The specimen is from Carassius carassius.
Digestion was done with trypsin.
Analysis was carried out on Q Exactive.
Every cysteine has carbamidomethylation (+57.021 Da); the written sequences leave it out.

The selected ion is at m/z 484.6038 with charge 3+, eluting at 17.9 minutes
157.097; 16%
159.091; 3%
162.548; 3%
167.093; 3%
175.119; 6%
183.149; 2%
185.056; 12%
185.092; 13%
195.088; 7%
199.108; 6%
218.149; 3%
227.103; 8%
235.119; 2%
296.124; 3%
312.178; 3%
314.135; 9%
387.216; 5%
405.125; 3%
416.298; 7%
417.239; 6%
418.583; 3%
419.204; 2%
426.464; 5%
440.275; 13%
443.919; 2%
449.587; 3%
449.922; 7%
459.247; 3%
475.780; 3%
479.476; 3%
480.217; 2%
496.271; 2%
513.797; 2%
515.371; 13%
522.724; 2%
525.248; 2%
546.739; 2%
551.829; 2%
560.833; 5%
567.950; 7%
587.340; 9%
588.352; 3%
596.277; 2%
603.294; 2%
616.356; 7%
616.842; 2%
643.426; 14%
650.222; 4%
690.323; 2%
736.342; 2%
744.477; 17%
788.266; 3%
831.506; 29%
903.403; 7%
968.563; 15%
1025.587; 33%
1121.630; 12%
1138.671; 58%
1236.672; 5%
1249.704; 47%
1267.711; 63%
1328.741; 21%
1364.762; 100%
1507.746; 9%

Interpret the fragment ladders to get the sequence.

The precursor's neutral mass is 1450.790 Da, given m/z 484.6038 and charge 3+.

For the y series, read from the C-terminus and start from water plus a proton (19.018):
y? 416.298: +397.280 = residues not identified by this step
y? 515.371: +99.073 = V
y? 643.426: +128.055 = Q
y? 744.477: +101.051 = T
y? 831.506: +87.029 = S
y? 968.563: +137.057 = H
y? 1025.587: +57.024 = G
y? 1138.671: +113.084 = L/I
y? 1267.711: +129.040 = E
y? 1364.762: +97.051 = P
Going from the last y ion to the whole peptide (MH+): 87.03 = S

b series from the N-terminal end, starting value H+ (1.007):
b2 185.092: +184.085 = possibly P + S (order not shown)
b3 314.135: +129.043 = E

Reading, N- to C-terminus: SPELGHSTQV(397.280 Da) (unresolved stretches are given as masses). L stands for leucine or isoleucine, which have the same mass.

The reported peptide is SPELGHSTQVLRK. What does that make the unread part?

Gap 397.280 -> LRK (397.280)
Peptide mass: 1450.789 Da (calculated).

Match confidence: very strong, 99%
Assigned peaks:
  416.298 y3
  515.371 y4
  643.426 y5
  744.477 y6
  831.506 y7
  968.563 y8
  1025.587 y9
  1138.671 y10
  1267.711 y11
  1364.762 y12
  185.092 b2
  314.135 b3
  475.780 y8-H2O^2+
  560.833 y10-H2O^2+
  1249.704 y11-H2O
  296.124 b3-H2O
  603.294 b6-H2O
  690.323 b7-H2O
  157.097 a2
  167.093 internal-GH-CO
  195.088 internal-GH
  199.108 internal-PE-CO
  227.103 internal-PE